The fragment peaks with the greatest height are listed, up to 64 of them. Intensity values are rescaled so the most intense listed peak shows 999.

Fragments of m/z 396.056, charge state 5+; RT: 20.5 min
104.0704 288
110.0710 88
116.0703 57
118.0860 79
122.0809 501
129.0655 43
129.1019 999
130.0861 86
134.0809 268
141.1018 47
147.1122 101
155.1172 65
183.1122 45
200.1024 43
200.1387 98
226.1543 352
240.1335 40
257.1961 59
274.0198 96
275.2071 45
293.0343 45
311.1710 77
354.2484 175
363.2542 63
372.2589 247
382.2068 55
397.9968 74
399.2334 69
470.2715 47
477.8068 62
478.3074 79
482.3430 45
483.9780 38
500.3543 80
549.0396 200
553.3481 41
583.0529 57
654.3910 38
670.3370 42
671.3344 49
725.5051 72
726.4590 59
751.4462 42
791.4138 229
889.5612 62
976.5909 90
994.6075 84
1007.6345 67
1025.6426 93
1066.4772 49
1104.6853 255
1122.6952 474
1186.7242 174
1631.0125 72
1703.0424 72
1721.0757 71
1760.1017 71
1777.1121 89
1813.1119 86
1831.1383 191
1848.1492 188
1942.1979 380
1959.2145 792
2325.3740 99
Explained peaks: 147.11 y1 +K, 275.21 y2 +K, 372.26 y3 +P, 500.35 y4 +K, 725.51 y6 +PK, 363.25 y6²⁺, 477.81 y9²⁺ +GAT, 1025.64 y10 +A, 1122.70 y11 +P, 483.98 y14³⁺ +AKK, 1777.11 y18, 1848.15 y19 +A, 200.14 b2 +KA, 399.23 b5 +GAA, 726.46 b8 +KAK, 129.10 y1-H2O, 130.09 y1-NH3, 257.20 y2-H2O, 354.25 y3-H2O, 482.34 y4-H2O, 1007.63 y10-H2O, 1104.69 y11-H2O, 183.11 b2-NH3, 240.13 b3-NH3, 311.17 b4-NH3, 382.21 b5-NH3, 1813.11 b19-NH3, 200.10 AGA internal
Assignment: KAGAAKAKKPAGATPKKPKK 0.99
PTMs: none | Explained intensity: 43% | Backbone bonds with an ion: 13 of 19 | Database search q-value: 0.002 | Residues the ladder does not order: G3-A5, A7-K8, G12-T14, P15-K16

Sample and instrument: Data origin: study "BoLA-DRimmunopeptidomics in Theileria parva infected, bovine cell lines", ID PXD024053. Biological source: Bos taurus. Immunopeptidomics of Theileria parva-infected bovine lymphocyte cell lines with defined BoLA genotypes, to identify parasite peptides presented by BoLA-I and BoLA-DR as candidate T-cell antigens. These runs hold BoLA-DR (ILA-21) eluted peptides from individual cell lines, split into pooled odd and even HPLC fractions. No enzymatic digestion preceded the measurement of these peptides.